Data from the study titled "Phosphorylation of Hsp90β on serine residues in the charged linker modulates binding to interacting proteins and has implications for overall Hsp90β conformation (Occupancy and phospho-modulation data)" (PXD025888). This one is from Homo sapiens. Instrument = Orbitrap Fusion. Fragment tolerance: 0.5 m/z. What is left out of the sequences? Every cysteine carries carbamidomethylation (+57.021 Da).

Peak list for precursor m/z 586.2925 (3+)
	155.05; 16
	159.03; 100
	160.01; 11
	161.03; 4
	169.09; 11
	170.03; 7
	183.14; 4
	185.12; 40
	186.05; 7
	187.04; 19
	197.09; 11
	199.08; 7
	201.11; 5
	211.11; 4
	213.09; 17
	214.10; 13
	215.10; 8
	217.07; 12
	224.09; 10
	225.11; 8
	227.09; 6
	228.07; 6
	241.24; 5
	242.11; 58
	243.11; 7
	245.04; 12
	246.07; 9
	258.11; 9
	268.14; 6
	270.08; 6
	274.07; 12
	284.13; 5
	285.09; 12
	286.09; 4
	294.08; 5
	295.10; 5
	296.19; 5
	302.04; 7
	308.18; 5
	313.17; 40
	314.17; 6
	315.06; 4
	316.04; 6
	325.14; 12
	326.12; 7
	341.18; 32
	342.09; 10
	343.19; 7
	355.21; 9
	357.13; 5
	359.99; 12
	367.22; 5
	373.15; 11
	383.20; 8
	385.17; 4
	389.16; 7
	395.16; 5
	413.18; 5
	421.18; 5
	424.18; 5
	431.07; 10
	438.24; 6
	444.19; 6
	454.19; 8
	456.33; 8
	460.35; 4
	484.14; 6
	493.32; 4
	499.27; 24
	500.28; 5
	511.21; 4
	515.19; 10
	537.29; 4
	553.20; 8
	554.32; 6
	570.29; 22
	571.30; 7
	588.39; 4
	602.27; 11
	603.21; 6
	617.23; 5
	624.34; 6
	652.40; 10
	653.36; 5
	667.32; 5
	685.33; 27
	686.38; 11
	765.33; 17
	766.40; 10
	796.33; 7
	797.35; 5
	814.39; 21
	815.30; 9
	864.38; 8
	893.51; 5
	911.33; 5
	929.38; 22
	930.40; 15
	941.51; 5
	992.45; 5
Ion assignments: 155.05 y1+ | 159.03 immonium W | 185.12 a2+ | 213.09 b2+ | 224.09 y2-H2O+ | 242.11 y2+ | 296.19 y3-NH3+ | 313.17 y3+ | 341.18 b3+ | 454.19 b4+ | 499.27 y4+ | 500.28 y4+ iso1 | 570.29 y5+ | 571.30 y5+ iso1 | 624.34 b6-H2O+ | 652.40 y11++ | 667.32 y6-H2O+ | 685.33 y6+ | 686.38 y6+ iso1 | 814.39 y7+ | 815.30 y7+ iso1 | 929.38 y8+ | 930.40 y8+ iso1
Possible identities: {"VLQLTSWDEDAWASK[Label:13C(6)15N(2)]": 0.99}
Mods: a heavy SILAC label on K15 | Elemental formula: C73[13C]6H117N17[15N]2O26 | Calculated monoisotopic mass: 1755.8559 Da | Precursor mass error: -0.1 ppm | Intensity explained: 48% | Neutral mass: 1755.856 Da | Order taken from the database: V1-L2, T5-W7